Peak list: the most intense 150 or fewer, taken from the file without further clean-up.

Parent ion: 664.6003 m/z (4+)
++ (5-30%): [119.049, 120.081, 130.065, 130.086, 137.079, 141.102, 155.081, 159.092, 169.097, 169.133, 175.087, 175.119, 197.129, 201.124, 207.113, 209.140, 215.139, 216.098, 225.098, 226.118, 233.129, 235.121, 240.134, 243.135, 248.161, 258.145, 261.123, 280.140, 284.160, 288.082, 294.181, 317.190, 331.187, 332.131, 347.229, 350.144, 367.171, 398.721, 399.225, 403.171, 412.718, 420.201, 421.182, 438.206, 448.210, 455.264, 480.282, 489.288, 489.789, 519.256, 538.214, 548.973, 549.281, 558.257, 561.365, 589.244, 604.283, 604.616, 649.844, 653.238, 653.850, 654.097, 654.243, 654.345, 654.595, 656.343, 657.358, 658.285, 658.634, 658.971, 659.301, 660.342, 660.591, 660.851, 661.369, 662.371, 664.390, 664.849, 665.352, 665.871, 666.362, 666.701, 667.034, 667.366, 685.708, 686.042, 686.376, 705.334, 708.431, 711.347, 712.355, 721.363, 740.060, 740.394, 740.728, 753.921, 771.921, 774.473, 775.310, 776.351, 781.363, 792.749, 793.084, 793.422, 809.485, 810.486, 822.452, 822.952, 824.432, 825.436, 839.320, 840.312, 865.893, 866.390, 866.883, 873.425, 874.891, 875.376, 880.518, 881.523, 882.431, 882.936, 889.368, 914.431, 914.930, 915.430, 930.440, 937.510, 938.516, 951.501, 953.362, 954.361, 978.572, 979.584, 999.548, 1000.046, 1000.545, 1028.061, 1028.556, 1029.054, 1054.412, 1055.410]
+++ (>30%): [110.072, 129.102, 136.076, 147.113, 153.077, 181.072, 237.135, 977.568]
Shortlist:
1. (carb)-HVSAYGPGLSHGMVNKPATFTIVTK [secure, 99%]
Modifications: carbamylation on the N-terminus; Elemental formula: C119H187N33O34S; Calculated monoisotopic mass: 2654.3639 Da; Bond coverage: 16 of 24; Protein match: Filamin-C (FLNC, Q14315); Location: 1861-1885; Residues the ladder does not order: P7-S10, G12-K16, T21-I22
Marked peaks:
imm Y	136.076
y1-H2O	129.102
b1	181.072
imm H	110.072
y9	977.568
a1	153.077
y1	147.113
y9²⁺	489.288
b2	280.140
y9+i	978.572
y2	248.161
y1-NH3	130.086
int(TI)	215.139
imm F	120.081
y9²⁺+i	489.789
y7	809.485
y20²⁺+i	1028.556
y20³⁺+i	686.042
int(PA)	169.097
precursor-NH3⁴⁺+i	660.591
y21³⁺+i	740.394
y20³⁺+2i	686.376
y19²⁺+i	1000.046
y20³⁺	685.708
y8	880.518
y9-H2O²⁺	480.282
y20²⁺	1028.061
y23³⁺+i	793.084
y19²⁺	999.548
y21³⁺+2i	740.728
b3-H2O²⁺	175.087
y19³⁺+i	667.034
b4-H2O	420.201
y3	347.229
y19³⁺	666.701
int(PA-CO)	141.102
y20²⁺+2i	1029.054
y19²⁺+2i	1000.545
imm Y+i	137.079
y21³⁺	740.060
precursor-NH3⁴⁺	660.342
int(VSA)	258.145
y7+i	810.486
y23³⁺+2i	793.422
y14²⁺	753.921
int(GP)	155.081
y15²⁺+i	822.952
y15²⁺	822.452
b3	367.171
y8+i	881.523
int(VSA-H2O)	240.134
y6	708.431
y23³⁺	792.749
y19³⁺+2i	667.366
int(TI-H2O)	197.129
b4	438.206
int(PGLSHG)	549.281
int(SH)	225.098
int(LS)	201.124
y5	561.365

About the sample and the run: Sampled organism(s): Homo sapiens. Experimental condition: material: cell line; strain: KURAMOCHI. The protease here was trypsin. Fragmentation | HCD.